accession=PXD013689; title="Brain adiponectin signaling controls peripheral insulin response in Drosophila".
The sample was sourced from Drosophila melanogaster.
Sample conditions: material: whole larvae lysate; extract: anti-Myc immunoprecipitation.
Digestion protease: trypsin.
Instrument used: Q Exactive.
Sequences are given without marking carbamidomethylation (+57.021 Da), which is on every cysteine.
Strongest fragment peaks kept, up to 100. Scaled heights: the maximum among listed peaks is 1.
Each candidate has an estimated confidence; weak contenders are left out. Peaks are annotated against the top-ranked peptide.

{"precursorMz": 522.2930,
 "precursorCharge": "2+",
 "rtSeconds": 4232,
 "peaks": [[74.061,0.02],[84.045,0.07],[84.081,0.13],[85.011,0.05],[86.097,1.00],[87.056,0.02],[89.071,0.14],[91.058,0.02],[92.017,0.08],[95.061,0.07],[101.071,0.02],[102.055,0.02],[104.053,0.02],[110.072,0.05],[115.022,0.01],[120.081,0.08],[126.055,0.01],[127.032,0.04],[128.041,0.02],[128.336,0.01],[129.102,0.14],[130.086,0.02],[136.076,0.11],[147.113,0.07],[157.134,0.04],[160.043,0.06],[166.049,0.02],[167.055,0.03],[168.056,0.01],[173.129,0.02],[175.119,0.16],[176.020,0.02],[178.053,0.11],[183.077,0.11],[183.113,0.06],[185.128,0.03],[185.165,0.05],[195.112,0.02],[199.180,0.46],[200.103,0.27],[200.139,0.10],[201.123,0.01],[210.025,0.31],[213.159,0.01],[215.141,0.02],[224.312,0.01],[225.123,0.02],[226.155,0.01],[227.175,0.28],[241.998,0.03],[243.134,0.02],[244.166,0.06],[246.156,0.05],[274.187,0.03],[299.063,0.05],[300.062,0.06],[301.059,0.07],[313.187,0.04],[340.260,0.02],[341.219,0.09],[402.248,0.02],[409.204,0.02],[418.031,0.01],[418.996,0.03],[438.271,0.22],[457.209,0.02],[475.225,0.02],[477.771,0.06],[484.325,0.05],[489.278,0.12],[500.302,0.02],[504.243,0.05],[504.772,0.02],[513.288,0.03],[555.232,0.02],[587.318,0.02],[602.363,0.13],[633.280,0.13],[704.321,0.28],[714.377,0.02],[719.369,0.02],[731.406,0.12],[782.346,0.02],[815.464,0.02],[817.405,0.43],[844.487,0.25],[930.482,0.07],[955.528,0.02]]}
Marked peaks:
175.119 y1 +R
274.187 y2 +V
402.248 y3 +Q
489.278 y4 +S
602.363 y5 +L
731.406 y6 +E
844.487 y7 +L
200.103 b2 +AQ
313.187 b3 +L
714.377 y6-NH3
955.528 y8-NH3
477.771 y8-H2O²⁺
183.077 b2-NH3
513.288 p-H2O²⁺
84.045 Imm-E-H2O
86.097 Imm-L/I
101.071 Imm-Q
102.055 Imm-E
Match: AQLELSQVR (prob. 0.90)
Calculated mass: 1042.5771 Da
Intensity explained: 35%
Backbone bonds with an ion: 7 of 8